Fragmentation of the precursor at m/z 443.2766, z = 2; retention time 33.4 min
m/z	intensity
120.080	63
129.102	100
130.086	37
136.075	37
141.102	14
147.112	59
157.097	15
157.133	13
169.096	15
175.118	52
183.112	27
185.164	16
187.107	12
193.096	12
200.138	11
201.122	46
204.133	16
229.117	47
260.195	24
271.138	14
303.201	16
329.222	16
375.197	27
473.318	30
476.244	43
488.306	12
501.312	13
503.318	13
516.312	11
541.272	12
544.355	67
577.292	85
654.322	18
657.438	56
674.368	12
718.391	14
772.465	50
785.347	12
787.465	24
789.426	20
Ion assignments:
147.112,y1
544.355,y4
657.438,y5
329.222,y5(2+)
772.465,y6
229.117,b2
129.102,y1-H2O
130.086,y1-NH3
201.122,a2
Possible identities:
* LDIIRQK (likely)
Neutral mass: 884.539 Da

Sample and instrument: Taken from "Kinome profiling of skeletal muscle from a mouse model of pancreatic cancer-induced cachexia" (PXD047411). The sample comes from Mus musculus. Experimental condition: strain: C57BL/6J; material: quadriceps muscle; extract: multiplexed kinase inhibitor bead enrichment. Protease used: trypsin. Fragment spectra were generated by HCD and measured on Q Exactive HF.